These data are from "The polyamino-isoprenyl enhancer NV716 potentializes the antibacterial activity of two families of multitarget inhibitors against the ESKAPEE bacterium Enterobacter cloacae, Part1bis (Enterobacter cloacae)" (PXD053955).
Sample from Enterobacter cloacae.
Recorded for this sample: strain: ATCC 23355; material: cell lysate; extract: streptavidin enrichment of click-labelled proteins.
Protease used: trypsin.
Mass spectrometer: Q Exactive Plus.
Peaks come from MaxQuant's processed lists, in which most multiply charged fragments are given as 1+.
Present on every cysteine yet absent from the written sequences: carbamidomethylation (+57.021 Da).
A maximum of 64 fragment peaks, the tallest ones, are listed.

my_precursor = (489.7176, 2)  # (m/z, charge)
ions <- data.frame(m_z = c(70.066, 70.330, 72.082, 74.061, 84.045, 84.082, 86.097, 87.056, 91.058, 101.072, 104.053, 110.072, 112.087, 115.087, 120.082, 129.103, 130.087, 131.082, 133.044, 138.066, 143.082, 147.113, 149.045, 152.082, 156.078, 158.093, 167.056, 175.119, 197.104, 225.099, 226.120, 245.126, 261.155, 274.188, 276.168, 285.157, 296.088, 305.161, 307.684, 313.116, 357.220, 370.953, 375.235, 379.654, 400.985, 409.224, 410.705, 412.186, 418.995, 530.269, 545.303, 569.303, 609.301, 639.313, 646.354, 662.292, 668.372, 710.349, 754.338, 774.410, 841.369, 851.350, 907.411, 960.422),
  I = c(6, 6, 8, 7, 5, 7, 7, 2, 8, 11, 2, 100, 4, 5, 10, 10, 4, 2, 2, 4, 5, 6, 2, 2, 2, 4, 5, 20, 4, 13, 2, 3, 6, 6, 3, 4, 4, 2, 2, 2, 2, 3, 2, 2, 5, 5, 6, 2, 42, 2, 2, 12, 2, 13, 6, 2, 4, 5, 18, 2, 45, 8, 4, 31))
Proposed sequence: HSDTESFR (confidence 99%)
Mods: none
Molecular formula: C40H59N13O16
Explained intensity: 48%
Bond coverage: 5 of 7
Source protein: ATP-binding protein (HWQ14_16315, A0A7H8UGQ3)
Protein positions: 310-317
Stretches of unproven order: T4-E5, S6-F7
Explained peaks: 175.119 y1 | 409.224 y3 | 639.313 y5 | 754.338 y6 | 841.369 y7 | 225.099 b2 | 158.093 y1-NH3 | 305.161 y2-NH3 | 412.186 y7-H2O²⁺ | 197.104 a2 | 74.061 imm T | 84.045 imm E-H2O | 110.072 imm H | 112.087 imm R-NH3 | 120.082 imm F